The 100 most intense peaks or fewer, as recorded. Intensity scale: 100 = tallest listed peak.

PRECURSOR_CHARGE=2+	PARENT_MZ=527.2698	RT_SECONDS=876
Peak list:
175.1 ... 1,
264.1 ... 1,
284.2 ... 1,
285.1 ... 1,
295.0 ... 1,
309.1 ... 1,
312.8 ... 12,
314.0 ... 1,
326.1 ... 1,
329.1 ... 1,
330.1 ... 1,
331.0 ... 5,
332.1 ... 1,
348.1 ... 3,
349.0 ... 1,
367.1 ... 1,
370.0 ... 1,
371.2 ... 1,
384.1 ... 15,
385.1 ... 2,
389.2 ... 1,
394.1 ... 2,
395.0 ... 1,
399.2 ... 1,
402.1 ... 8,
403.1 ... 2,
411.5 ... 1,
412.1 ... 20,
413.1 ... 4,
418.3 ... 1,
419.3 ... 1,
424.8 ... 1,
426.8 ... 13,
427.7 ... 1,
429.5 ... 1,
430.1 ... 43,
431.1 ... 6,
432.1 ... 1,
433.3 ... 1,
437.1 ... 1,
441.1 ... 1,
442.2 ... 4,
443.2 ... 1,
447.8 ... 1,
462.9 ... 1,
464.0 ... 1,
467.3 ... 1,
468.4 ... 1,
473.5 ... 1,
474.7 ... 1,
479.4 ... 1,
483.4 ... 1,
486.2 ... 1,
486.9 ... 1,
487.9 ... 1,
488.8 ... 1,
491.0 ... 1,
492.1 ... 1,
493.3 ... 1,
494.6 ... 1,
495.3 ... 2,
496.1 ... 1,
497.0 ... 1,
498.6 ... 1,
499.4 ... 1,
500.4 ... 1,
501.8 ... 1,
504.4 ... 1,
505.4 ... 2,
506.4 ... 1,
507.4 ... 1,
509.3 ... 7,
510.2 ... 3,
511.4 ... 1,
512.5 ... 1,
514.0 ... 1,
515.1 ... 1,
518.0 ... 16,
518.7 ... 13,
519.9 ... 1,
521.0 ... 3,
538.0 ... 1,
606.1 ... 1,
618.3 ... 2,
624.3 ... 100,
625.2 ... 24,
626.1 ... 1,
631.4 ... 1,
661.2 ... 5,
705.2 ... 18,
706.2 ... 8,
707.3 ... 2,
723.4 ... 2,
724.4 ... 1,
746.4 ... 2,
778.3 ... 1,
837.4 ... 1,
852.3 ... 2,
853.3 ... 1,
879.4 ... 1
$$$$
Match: ESNVPPPSAR (fairly high, 90%)
Modified residues: none; Elemental formula: C44H72N14O16; Precursor mass error: -0.0 ppm; Intensity explained: 57%; Neutral mass: 1052.525 Da; Order not fixed by the main ion series: E1-N3, P5-R10
Peak identities:
ion	m/z
y6	624.3
y6^2+	312.8
b3	331.0
a4	402.1
b4-H2O or y4-H2O	412.1
y4 or b4	430.1
precursor-H2O^2+	518.0
y6 isotope	625.2

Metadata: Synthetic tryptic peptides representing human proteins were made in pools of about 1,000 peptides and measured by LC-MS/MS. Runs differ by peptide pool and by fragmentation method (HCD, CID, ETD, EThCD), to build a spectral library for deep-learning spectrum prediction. Sample details: run type: standard; material: synthetic tryptic peptide pool. The instrument in this experiment was Orbitrap Fusion ETD; ions were fragmented by CID. Fragment tolerance: 0.5 m/z. No biological sample was used; the peptides were synthesised.